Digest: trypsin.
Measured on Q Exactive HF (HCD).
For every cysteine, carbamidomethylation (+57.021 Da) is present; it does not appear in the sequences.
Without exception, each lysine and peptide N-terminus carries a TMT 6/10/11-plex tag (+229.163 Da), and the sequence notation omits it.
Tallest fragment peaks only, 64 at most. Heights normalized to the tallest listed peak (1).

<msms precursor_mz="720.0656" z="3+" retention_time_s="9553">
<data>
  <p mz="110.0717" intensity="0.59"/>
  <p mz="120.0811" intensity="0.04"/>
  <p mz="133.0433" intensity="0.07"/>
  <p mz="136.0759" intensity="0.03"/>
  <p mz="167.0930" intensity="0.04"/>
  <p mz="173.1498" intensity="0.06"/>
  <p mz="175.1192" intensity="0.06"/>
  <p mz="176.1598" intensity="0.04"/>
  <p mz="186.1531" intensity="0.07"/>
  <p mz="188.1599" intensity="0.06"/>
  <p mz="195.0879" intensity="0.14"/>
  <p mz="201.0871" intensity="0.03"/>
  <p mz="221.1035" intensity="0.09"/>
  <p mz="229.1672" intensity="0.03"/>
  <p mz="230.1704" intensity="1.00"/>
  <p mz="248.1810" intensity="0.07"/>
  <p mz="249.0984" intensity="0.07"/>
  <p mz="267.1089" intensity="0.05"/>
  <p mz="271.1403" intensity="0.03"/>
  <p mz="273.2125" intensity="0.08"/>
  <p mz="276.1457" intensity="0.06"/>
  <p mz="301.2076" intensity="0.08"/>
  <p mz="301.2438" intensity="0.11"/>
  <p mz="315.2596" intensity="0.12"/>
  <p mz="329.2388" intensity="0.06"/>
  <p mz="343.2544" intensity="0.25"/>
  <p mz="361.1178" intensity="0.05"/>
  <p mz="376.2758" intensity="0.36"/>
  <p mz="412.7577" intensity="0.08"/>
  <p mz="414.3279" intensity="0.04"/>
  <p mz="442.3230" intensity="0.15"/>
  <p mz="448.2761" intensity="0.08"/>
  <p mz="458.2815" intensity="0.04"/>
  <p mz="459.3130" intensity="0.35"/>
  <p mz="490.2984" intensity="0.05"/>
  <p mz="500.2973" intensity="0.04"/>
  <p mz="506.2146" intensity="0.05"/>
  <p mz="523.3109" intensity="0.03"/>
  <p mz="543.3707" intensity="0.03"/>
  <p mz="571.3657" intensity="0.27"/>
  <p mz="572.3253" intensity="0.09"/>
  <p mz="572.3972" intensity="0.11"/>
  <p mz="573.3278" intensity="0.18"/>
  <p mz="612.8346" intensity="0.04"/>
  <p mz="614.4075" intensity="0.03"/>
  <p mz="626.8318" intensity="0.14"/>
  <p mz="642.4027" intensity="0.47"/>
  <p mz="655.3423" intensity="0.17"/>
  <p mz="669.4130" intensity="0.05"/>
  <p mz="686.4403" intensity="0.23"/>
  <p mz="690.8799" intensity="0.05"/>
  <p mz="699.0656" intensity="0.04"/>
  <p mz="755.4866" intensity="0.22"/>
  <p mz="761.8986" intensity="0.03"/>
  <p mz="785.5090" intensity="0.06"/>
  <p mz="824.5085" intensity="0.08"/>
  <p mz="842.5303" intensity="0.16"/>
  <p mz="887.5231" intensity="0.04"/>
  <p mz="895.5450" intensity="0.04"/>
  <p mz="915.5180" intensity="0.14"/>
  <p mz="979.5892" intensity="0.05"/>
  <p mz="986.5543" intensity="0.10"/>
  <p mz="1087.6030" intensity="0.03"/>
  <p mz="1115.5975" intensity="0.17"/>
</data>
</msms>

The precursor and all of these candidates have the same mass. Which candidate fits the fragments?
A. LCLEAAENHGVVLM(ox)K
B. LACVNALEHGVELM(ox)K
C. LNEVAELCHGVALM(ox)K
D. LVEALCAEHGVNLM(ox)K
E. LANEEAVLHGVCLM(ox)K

The answer is D, LVEALCAEHGVNLM(ox)K. A count of matched b and y ions gives 4 for A, 4 for B, 4 for C, 13 for D and 4 for E.

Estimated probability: 99%
Peak annotations:
  376.28 y1
  523.31 y2
  343.25 b1
  442.32 b2
  571.37 b3
  642.40 b4
  755.49 b5
  915.52 b6
  986.55 b7
  1115.60 b8
  626.83 b9++
  655.34 b10++
  761.90 b12++
  459.31 y2-CH4SO
  572.40 y3-CH4SO
  686.44 y4-CH4SO
  785.51 y5-CH4SO
  842.53 y6-CH4SO
  979.59 y7-CH4SO
  315.26 a1
  414.33 a2
  543.37 a3
  614.41 a4
  887.52 a6
  1087.60 a8
  167.09 internal HG-CO
  195.09 internal HG
  201.09 internal EA
  249.10 internal EH-H2O
  267.11 internal EH
  271.14 internal GVN
  361.12 internal CAE
  110.07 Imm-H
  133.04 Imm-C(cam)
  230.17 tag ion